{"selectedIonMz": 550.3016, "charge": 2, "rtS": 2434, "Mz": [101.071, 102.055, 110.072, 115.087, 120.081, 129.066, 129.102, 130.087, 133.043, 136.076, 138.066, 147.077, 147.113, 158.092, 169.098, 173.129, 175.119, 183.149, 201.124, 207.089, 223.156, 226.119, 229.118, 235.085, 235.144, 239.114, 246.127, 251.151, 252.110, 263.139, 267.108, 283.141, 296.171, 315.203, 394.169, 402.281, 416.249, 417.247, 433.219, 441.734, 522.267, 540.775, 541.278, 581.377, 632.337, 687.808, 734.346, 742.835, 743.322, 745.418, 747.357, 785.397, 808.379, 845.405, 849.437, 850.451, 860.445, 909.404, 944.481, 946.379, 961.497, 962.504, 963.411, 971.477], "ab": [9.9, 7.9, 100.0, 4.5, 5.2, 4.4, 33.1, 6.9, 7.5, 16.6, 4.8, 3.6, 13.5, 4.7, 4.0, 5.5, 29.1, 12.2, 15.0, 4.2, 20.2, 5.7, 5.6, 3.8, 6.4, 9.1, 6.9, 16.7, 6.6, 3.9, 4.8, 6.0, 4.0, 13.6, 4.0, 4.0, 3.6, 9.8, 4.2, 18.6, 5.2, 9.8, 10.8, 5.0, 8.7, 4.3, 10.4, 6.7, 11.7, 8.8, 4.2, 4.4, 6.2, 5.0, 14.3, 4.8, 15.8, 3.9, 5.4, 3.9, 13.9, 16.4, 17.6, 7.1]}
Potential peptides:
  HLGFTQTPAK	high, 90%
Elemental formula: C50H78N14O14; Monoisotopic mass: 1098.5822 Da; Mass error: +5.9 ppm; Bond coverage: 5 of 9; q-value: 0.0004; From protein: Protoporphyrinogen oxidase (DPMN_148536, A0A9D4J4G0); Measured neutral mass: 1098.589 Da; Residues the ladder does not order: H1-L2, G3-Q6
Peaks accounted for: H immonium = 110.072; y1-H2O = 129.102; a2 = 223.156; b8²⁺ = 441.734; b2 = 251.151; y2-NH3 = 201.124; y8 = 849.437; y3 = 315.203; y1 = 147.113; Q immonium = 101.071; y1-NH3 = 130.087; F immonium = 120.081; b7 = 785.397; b8-NH3²⁺ = 433.219; y4 = 416.249

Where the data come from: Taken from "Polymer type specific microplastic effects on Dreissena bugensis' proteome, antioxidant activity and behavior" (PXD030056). The specimen is from Dreissena rostriformis bugensis. Sample details: material: digestive gland. The protease here was trypsin. For these measurements the instrument was Q Exactive HF-X.